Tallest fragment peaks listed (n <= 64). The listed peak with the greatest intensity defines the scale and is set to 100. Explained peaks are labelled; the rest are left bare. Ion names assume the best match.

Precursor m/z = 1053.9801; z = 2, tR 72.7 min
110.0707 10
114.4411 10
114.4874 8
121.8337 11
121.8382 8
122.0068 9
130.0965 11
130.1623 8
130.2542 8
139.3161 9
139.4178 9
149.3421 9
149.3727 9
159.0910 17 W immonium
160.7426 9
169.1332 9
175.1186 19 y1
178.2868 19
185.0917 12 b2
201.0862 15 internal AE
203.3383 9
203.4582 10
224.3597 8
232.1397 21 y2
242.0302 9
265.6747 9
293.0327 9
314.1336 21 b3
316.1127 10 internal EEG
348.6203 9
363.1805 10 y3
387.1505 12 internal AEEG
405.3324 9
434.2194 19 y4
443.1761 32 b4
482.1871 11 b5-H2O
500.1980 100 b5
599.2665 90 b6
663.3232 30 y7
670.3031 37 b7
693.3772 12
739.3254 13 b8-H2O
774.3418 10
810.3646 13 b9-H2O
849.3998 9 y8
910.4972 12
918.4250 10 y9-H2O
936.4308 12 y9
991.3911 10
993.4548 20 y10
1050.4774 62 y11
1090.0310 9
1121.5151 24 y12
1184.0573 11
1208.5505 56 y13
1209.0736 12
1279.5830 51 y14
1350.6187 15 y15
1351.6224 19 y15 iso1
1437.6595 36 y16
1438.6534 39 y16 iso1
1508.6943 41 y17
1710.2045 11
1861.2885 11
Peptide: (ac)-AAEEGVASAASAGGSWGTAAMGR
Match probability: 0.99
Elemental formula: C86H135N27O33S | Explained intensity: 73% | Bonds covered: 19 of 22 | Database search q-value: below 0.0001 | Precursor neutral mass: 2105.946 Da | Order taken from the database: A1-A2, G17-A19

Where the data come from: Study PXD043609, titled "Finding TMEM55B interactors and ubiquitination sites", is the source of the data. Taxonomy: Homo sapiens. Conditions of this sample: strain: U2OS; material: cells; genotype: overexpression of TMEM55B-GFP; extract: GFP immunoprecipitation, gel bands. Protease: trypsin. MS/MS on Orbitrap Fusion Lumos, fragmentation by HCD.